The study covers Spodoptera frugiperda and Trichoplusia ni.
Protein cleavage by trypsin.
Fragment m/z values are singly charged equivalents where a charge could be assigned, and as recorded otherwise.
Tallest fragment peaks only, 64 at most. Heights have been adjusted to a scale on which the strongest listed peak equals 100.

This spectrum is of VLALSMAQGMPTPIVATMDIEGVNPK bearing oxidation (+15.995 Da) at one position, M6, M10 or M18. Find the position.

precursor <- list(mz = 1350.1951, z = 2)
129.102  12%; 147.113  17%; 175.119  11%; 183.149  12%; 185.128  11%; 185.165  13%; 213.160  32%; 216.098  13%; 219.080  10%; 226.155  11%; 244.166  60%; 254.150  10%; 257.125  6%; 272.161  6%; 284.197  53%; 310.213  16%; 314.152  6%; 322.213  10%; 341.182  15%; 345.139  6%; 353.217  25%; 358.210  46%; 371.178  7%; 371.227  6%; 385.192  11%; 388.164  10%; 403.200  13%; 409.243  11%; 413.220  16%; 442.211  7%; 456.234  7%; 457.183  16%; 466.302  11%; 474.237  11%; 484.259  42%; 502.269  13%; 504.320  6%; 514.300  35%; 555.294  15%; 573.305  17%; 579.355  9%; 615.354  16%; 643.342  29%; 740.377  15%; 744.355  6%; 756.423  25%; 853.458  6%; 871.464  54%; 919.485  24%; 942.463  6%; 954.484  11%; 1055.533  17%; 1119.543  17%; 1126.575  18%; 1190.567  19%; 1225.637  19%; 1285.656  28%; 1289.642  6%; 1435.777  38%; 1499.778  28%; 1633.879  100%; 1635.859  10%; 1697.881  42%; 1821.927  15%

The modification is located at M18, i.e. VLALSMAQGMPTPIVATM[+15.9949]DIEGVNPK. With the modification on M18 there is a fit to y10 at 1119.543, y11 at 1190.567 and y14 at 1499.778; with it on M10 there is not. Checked against y10 at 1119.543, y11 at 1190.567 and y14 at 1499.778: M18 fits, no fit for M6.

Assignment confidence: 0.98
Annotated peaks:
y1-H2O 129.102
y1 147.113
internal LA 185.128
a2 185.165
b2 213.160
internal SM 219.080
y2-H2O 226.155
y2 244.166
internal ALS-H2O 254.150
internal AQG 257.125
internal ALS 272.161
b3 284.197
internal PIV 310.213
y3-NH3 341.182
y3 358.210
internal MAQG 388.164
internal ALSM 403.200
internal PTPI 409.243
b5-H2O 466.302
y5 514.300
b6 615.354
y6 643.342
y7 756.423
b9-H2O 853.458
b9 871.464
y9-CH4SO 954.484
y10-CH4SO 1055.533
y10 1119.543
y11-CH4SO 1126.575
y11 1190.567
y12-CH4SO 1225.637
y12 1289.642
y14-CH4SO 1435.777
y14 1499.778
y16-CH4SO 1633.879
y16 1697.881